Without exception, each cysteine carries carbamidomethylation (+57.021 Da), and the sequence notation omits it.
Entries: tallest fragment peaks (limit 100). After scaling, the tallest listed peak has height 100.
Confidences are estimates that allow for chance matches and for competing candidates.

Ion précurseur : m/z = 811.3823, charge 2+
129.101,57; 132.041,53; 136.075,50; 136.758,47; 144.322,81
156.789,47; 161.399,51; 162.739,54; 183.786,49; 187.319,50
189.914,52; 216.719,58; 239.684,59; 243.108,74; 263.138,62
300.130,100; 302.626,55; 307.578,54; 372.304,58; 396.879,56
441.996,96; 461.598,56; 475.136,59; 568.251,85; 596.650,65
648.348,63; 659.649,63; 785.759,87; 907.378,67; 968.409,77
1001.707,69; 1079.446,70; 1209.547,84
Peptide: NQGLLQAAEECFNK 90%
Chemical formula: C68H108N20O24S
Calculated monoisotopic mass: 1620.7566 Da
Precursor mass error: -4.0 ppm
Organism: Sparus aurata
Fragment ions: y1-H2O at 129.10 | b2 at 243.11 | b3 at 300.13 | y4 at 568.25 | y8 at 968.41 | y9-NH3 at 1079.45 | y10 at 1209.55

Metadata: The sample derives from Sparus aurata. Conditions of this sample: material: skin mucus; treatment: hypoxia. Digested with trypsin. MS/MS acquired on Q Exactive.